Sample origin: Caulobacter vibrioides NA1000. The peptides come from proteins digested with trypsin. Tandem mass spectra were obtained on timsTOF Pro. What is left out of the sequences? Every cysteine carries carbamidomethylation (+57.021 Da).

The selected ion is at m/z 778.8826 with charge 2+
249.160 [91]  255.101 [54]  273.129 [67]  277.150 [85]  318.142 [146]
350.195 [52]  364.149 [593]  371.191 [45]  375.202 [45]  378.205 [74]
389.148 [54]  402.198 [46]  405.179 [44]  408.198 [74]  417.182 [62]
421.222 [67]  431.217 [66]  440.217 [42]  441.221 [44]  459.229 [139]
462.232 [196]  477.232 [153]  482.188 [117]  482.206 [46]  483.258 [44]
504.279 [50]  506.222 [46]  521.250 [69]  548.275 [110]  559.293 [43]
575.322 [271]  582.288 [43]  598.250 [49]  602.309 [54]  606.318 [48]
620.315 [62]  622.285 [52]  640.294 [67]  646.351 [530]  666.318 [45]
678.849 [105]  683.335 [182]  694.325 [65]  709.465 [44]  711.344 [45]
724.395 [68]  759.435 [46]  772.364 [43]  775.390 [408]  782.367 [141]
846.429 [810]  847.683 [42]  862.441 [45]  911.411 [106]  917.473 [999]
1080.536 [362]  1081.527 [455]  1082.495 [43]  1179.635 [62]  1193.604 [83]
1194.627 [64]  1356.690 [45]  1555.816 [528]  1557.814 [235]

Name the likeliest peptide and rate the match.
#1 EAYLYAAEALSAER | 99%

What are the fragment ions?
ion	m/z
b3	364.149
y3	375.202
int YLY	440.217
y9²⁺	459.229
y4	462.232
b4	477.232
y5	575.322
b5-H2O	622.285
b5	640.294
y6	646.351
y12²⁺	678.849
a6	683.335
b6	711.344
y7	775.390
b7	782.367
y8	846.429
b8	911.411
y9	917.473
y10	1080.536
y11	1193.604
y12	1356.690

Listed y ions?
y3, y4, y5, y6, y7, y8, y9, y10, y11 and y12.